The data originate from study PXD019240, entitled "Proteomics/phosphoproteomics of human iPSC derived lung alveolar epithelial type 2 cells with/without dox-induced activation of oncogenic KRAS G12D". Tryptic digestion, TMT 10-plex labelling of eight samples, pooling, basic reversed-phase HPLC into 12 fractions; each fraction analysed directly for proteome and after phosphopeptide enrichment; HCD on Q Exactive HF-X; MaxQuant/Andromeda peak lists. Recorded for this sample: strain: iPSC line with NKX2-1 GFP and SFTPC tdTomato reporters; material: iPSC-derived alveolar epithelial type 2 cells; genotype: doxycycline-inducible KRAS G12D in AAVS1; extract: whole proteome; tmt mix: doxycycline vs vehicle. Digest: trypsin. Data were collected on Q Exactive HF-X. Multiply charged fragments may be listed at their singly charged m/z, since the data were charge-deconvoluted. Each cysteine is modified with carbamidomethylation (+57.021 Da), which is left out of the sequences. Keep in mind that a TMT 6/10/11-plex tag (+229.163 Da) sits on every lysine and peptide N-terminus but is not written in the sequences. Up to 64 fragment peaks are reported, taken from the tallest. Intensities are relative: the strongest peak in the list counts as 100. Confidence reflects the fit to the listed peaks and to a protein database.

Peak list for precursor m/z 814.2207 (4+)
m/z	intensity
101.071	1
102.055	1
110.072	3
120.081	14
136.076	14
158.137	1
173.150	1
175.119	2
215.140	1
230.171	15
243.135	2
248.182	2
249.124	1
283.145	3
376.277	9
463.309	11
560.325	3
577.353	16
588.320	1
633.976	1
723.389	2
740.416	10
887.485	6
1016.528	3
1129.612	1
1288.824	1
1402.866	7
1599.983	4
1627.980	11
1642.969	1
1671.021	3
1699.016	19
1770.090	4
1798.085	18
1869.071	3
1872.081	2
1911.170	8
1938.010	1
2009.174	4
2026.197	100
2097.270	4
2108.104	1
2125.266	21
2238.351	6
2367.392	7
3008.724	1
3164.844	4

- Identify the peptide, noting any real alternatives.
  SEQKKNPQAVLDVLEFYNSK (secure)

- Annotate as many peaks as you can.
  101.071 imm Q
102.055 imm E
120.081 imm F
136.076 imm Y
215.140 int LE-28
230.171 intact tag
243.135 int LE
376.277 y1
463.309 y2
560.325 y3-17
577.353 y3
723.389 y4-17
740.416 y4
887.485 y5
1016.528 y6
1129.612 y7
1288.824 b5
1402.866 b6
1599.983 a8
1627.980 b8
1671.021 a9
1699.016 b9
1770.090 a10
1798.085 b10
1911.170 b11
2009.174 b12-17
2026.197 b12
2097.270 a13
2125.266 b13
2238.351 b14
2367.392 b15

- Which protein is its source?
  Serine/threonine-protein kinase PAK 1 (PAK1, Q13153), residues 115 to 134.

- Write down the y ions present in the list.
  y1, y2, y3, y4, y5, y6 and y7.